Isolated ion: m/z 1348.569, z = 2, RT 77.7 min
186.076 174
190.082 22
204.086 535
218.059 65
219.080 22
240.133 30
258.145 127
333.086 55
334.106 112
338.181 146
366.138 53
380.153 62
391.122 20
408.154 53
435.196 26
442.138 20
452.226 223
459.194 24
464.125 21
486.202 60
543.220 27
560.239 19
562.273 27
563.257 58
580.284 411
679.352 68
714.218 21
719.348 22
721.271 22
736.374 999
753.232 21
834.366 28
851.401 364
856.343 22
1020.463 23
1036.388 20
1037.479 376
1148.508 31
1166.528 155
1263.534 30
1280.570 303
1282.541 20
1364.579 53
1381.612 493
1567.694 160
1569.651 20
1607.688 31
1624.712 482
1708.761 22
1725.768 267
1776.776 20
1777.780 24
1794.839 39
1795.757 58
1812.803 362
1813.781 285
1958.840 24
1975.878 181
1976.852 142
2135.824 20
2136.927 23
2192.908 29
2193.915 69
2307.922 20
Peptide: GISMDGC(+57.02)YSTGWTNEWDGVQNYR
How sure: 90%
Also possible: none
Bond coverage: 18 of 22 | Order taken from the database: G1-S3, G6-C7, Y22-R23
Peaks accounted for: {"338.181": "y2", "452.226": "y3", "580.284": "y4", "679.352": "y5", "736.374": "y6", "851.401": "y7", "1037.479": "y8", "1166.528": "y9", "1280.570": "y10", "1381.612": "y11", "1567.694": "y12", "1624.712": "y13", "1725.768": "y14", "1812.803": "y15", "1975.878": "y16", "2192.908": "y18", "2307.922": "y19", "258.145": "b3", "721.271": "b7", "435.196": "y3-NH3", "562.273": "y4-H2O", "563.257": "y4-NH3", "719.348": "y6-NH3", "834.366": "y7-NH3", "1020.463": "y8-NH3", "1148.508": "y9-H2O", "1263.534": "y10-NH3", "1364.579": "y11-NH3", "1607.688": "y13-NH3", "1795.757": "y15-NH3", "1958.840": "y16-NH3", "240.133": "b3-H2O", "486.202": "b5-H2O", "543.220": "b6-H2O", "218.059": "int. GC(+57.02)", "219.080": "int. SM", "333.086": "int. DGC(+57.02)", "334.106": "int. SMD", "464.125": "int. MDGC(+57.02)", "2193.915": "y18 isotope"}

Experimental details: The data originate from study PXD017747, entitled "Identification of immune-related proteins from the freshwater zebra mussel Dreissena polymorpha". The sample under study is from Dreissena polymorpha. Proteins were digested with trypsin. Instrument: Q Exactive HF.